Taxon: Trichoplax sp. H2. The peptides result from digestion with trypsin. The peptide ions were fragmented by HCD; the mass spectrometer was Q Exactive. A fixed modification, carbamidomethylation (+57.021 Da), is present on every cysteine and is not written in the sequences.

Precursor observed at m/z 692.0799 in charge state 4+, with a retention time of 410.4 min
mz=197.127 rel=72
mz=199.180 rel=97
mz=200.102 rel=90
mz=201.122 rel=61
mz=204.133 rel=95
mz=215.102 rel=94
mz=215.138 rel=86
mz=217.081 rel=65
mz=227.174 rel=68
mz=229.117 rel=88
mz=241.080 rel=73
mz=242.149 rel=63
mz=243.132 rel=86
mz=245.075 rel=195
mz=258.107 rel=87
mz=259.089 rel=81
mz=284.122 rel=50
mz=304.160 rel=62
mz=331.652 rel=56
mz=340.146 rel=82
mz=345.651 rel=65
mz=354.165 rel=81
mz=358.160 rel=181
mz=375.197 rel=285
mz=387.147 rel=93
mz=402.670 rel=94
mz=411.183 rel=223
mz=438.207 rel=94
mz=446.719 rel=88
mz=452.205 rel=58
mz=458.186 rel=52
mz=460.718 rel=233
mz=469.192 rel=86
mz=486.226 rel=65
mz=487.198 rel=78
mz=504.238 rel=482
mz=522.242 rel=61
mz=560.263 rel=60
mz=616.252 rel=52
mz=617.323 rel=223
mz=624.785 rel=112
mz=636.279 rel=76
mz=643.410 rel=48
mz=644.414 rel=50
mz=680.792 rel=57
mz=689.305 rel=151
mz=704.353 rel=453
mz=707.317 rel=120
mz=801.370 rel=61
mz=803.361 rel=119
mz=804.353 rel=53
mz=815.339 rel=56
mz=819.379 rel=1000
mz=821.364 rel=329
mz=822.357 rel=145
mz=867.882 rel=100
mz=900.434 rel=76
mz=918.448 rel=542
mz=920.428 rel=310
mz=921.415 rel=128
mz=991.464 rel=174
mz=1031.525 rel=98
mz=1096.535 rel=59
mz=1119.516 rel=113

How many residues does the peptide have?
It contains 26 residues.

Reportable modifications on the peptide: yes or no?
None.

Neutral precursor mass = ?
2764.290 Da [(m/z − 1.00728) × 4].

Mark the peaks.
y2 +ER 304.160, y3 +A 375.197, y4 +E 504.238, y5 +I 617.323, y6 +S 704.353, y7 +D 819.379, y8 +V 918.448, y9 +I 1031.525, b3 +AGA 200.102, b6 +HGQ 522.242, b7 +N 636.279, b8 +A 707.317, b8^2 354.165, b9 +N 821.364, b9^2 411.183, b10 +V 920.428, b10^2 460.718, b11 +A 991.464, b12 +Q 1119.516, b12^2 560.263, b13^2 +E 624.785, b14^2 +E 689.305, b16^2 +LD 803.361, b17^2 +E 867.882, y4-H2O 486.226, y7-H2O 801.370, y8-H2O 900.434, b8-NH3^2 345.651, b9-NH3^2 402.670, b10-NH3^2 452.205, b14-NH3^2 680.792, internal SI 201.122, internal VD 215.102, internal EL-CO 215.138, internal DE-CO 217.081, internal LD 229.117, internal EE-H2O 241.080, internal EL 243.132, internal DE 245.075, internal QE 258.107, internal EE 259.089, internal ELD-H2O 340.146, internal ELD 358.160, internal QEE 387.147, internal AQEE 458.186, internal EELD 487.198

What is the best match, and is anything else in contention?
AGAHGQNANVAQEELDEIVDSIEAER - very strong